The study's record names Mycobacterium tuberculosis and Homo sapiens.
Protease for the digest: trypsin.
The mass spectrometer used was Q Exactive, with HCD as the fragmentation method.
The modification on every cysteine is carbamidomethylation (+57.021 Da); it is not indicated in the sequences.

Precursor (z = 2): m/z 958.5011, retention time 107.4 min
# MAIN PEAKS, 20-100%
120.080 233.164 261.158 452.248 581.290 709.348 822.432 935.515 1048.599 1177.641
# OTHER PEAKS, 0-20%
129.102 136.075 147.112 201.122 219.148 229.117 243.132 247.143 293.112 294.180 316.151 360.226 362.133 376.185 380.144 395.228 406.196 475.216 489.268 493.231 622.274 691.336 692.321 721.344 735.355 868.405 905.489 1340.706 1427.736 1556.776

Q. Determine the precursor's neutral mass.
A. 1914.988 Da, i.e. (m/z − 1.00728) × 2.

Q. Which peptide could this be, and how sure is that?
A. LFVESYELILQEGTFK [99%]

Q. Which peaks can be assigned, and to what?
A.
147.112 → y1
294.180 → y2
395.228 → y3
452.248 → y4
581.290 → y5
709.348 → y6
822.432 → y7
935.515 → y8
1048.599 → y9
1177.641 → y10
1340.706 → y11
1427.736 → y12
1556.776 → y13
261.158 → b2
360.226 → b3
489.268 → b4
868.405 → b7
129.102 → y1-18
691.336 → y6-18
692.321 → y6-17
233.164 → a2
201.122 → VE-28 internal
219.148 → FV-28 internal
229.117 → VE internal
243.132 → EL internal
247.143 → FV internal
293.112 → YE internal
316.151 → VES internal
362.133 → ESY-18 internal
376.185 → FVE internal
380.144 → ESY internal
406.196 → YEL internal
120.080 → imm F
136.075 → imm Y

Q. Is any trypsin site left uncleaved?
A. It has none.

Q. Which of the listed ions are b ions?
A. b2, b3, b4 and b7.

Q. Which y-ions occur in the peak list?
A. y1, y2, y3, y4, y5, y6, y7, y8, y9, y10, y11, y12 and y13.